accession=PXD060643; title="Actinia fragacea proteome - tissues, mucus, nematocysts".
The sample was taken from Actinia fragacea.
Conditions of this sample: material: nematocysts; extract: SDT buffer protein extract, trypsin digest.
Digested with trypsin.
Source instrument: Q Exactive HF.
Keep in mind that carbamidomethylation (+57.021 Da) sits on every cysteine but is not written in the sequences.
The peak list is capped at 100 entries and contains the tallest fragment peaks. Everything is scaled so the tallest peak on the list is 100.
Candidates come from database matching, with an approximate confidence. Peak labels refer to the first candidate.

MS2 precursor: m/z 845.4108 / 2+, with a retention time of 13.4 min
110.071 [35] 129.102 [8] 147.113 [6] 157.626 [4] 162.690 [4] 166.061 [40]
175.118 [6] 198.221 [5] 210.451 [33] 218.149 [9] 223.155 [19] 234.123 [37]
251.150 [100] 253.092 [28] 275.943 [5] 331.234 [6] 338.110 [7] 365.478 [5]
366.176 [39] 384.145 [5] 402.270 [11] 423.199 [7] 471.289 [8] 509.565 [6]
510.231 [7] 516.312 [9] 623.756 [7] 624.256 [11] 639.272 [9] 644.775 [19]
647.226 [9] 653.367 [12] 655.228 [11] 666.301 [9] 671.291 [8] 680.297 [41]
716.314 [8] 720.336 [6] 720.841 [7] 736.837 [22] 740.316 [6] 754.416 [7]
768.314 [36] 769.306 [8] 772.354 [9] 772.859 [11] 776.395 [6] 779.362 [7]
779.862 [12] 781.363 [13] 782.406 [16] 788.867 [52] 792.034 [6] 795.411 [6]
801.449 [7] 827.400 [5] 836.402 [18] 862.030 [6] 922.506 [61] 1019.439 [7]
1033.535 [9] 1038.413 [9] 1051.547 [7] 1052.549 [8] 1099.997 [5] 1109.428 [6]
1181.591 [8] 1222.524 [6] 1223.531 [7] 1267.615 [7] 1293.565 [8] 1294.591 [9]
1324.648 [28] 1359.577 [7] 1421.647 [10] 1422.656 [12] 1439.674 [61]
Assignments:
147.11 y1 +K
218.15 y2 +A
331.23 y3 +L
402.27 y4 +A
516.31 y5 +N
653.37 y6 +H
754.42 y7 +T
922.51 y9 +PA
1051.55 y10 +E
1267.62 y12 +SE
1324.65 y13 +G
1439.67 y14 +D
720.34 y14++
788.87 y15++ +H
251.15 b2 +IH
366.18 b3 +D
423.20 b4 +G
510.23 b5 +S
639.27 b6 +E
768.31 b7 +E
644.78 b12++
1359.58 b13 +A
680.30 b13++
736.84 b14++ +L
772.35 b15++ +A
129.10 y1-H2O
1033.54 y10-H2O
1421.65 y14-H2O
1422.66 y14-NH3
779.86 y15-H2O++
1019.44 b10-H2O
671.29 b13-H2O++
223.16 a2
740.32 a7
836.40 p-H2O++
253.09 internal-HD
110.07 imm H
720.84 y14++ isotope
772.86 b15++ isotope
1052.55 y10 isotope
Peptide candidates: {"IHDGSEEPATHNALAK": "99%"}
Modified residues: none
Theoretical neutral mass: 1688.8118 Da
Precursor mass error: -2.8 ppm
Explained intensity: 68%
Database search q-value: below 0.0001
Source protein: Clathrin heavy chain (LOC116303332, A0A6P8IR16)
Order not fixed by the main ion series: P8-A9